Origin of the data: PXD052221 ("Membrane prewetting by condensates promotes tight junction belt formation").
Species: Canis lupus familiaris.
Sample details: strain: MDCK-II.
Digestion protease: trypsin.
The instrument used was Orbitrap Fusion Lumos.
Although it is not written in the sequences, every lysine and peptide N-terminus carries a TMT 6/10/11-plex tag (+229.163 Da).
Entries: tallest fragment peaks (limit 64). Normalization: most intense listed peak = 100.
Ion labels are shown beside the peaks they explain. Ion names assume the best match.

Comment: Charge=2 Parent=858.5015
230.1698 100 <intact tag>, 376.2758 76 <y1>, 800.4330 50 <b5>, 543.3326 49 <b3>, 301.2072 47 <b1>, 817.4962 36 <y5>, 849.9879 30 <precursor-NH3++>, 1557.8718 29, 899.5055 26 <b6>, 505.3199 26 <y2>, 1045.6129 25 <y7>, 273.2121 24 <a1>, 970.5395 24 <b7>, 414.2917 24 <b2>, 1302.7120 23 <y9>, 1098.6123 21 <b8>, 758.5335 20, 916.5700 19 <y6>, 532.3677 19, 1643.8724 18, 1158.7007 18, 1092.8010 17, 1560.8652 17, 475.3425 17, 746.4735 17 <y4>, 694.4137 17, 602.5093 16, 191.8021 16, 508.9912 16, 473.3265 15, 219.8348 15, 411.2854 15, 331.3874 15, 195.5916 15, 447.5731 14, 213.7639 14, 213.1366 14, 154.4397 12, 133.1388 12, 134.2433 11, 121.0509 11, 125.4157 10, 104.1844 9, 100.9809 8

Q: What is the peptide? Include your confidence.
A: ALEQEVAQLEK
How sure: firm

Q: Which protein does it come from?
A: Coiled-coil domain containing 88C (A0A8C0PWJ2), residues 822 to 832; the same sequence is also encoded elsewhere (other genes: 3).

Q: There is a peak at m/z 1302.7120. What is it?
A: The ion observed at m/z 1302.7120 is y9. It represents the last 9 residues (EQEVAQLEK), charge 1+.

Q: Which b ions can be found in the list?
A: b1, b2, b3, b5, b6, b7 and b8.

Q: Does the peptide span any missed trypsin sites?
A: No missed sites.